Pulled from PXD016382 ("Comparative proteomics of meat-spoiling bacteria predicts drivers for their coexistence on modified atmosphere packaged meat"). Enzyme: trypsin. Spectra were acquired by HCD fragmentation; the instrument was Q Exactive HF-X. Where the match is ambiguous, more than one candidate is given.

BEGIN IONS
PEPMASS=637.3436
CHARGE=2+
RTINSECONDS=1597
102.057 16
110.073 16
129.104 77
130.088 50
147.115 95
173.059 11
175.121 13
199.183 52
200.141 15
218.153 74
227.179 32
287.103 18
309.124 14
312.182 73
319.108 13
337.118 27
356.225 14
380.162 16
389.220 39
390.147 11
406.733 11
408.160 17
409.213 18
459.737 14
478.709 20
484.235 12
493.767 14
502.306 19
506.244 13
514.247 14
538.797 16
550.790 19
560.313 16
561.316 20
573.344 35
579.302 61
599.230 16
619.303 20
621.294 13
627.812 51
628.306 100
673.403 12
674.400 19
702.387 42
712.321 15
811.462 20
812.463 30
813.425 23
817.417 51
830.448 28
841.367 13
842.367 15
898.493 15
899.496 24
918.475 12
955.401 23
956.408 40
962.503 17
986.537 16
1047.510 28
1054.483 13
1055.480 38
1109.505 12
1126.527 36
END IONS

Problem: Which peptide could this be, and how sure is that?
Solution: IIETPVHGDHR, 99%

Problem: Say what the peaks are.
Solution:
175.121 → y1
312.182 → y2
484.235 → y4
621.294 → y5
817.417 → y7
409.213 → y7^2+
918.475 → y8
459.737 → y8^2+
1047.510 → y9
227.179 → b2
356.225 → b3
962.503 → b9
199.183 → a2
102.057 → imm E
110.073 → imm H

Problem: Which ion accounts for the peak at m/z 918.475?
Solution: m/z 918.475 is labelled y8, which refers to the last 8 residues (TPVHGDHR), charge 1+.

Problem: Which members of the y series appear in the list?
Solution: y1, y2, y4, y5, y7, y8 and y9.

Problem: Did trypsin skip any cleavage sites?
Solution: It has none.